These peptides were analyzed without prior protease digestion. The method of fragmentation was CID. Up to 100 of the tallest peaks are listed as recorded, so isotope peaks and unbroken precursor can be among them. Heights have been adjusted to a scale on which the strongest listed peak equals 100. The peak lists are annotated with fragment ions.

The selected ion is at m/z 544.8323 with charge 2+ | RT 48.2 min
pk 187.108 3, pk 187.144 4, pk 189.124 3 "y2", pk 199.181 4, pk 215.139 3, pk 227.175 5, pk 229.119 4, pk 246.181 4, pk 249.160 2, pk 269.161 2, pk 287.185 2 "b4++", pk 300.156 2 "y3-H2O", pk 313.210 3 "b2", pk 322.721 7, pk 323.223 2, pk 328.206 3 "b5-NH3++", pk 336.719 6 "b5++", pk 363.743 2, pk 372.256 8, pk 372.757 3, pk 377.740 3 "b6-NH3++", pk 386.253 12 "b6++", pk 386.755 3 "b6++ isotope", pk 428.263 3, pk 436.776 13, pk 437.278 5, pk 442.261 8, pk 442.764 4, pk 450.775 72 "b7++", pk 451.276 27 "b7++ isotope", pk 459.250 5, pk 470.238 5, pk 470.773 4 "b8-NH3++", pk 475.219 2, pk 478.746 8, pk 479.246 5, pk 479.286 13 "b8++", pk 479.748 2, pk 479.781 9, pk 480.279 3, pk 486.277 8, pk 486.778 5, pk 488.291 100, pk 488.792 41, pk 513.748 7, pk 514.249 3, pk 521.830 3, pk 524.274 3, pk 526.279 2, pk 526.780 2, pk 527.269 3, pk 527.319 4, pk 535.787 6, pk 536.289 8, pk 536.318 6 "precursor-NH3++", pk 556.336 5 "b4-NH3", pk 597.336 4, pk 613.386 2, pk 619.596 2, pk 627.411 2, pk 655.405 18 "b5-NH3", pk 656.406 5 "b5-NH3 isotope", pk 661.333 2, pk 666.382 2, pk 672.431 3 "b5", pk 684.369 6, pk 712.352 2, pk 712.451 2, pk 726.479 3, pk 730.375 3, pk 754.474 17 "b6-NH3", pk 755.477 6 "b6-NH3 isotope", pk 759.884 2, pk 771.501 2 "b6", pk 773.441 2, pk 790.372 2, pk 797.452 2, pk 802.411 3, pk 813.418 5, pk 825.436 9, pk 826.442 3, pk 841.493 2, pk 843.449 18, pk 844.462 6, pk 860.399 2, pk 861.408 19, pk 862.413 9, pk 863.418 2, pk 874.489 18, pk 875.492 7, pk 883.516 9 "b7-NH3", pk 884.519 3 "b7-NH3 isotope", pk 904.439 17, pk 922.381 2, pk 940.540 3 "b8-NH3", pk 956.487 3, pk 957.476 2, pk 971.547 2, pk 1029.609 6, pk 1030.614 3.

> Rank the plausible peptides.
RRFIVVEGL
Estimated confidence: 99%
Likely interfering peptide: LLAETHYQL [z=2] - 227.175 (b2), 661.333 (y5), 790.372 (y6), 861.408 (y7), 956.487 (b8)